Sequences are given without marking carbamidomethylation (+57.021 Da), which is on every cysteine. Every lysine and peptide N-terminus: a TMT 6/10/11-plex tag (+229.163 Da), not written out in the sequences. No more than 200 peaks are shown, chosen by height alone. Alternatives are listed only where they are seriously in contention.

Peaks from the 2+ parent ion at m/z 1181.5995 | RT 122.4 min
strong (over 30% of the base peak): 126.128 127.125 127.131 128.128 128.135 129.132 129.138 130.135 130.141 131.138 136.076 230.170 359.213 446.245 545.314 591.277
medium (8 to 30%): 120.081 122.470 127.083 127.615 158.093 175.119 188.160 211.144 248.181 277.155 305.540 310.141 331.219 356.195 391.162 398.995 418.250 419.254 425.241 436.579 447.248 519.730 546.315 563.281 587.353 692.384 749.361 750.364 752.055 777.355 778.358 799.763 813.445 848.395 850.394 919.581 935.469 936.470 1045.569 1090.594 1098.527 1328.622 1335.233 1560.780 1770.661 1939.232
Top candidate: ESVFENYYVIYSSTLYR 0.90
Chemical formula: C108[13C]4H161N22[15N]O33
Precursor error: +4.8 ppm
Explained intensity: 69%
From protein: Fibroblast growth factor 12 (Fgf12, P61329)
Taxon: Mus musculus
Stretches of unproven order: E5-N6, Y8-Y16
What each peak is:
120.081  immonium F
126.128  tag reporter
127.125  tag reporter
127.131  tag reporter
128.128  tag reporter
128.135  tag reporter
129.132  tag reporter
129.138  tag reporter
130.135  tag reporter
130.141  tag reporter
131.138  tag reporter
136.076  immonium Y
158.093  y1-NH3+
175.119  y1+
230.170  whole tag
331.219  a1+
359.213  b1+
391.162  internal-FEN
418.250  a2+
419.254  a2+ 13C
446.245  b2+
447.248  b2+ 13C
545.314  b3+
546.315  b3+ 13C
692.384  b4+
935.469  b6+
936.470  b6+ 13C
1098.527  b7+

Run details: Sample species: Mus musculus. Conditions of this sample: material: spinal cord, Triton X-100 insoluble fraction; extract: 0.5% Triton X-100 insoluble fraction. Protein cleavage by trypsin. Tandem mass spectra were obtained on Orbitrap Fusion Lumos.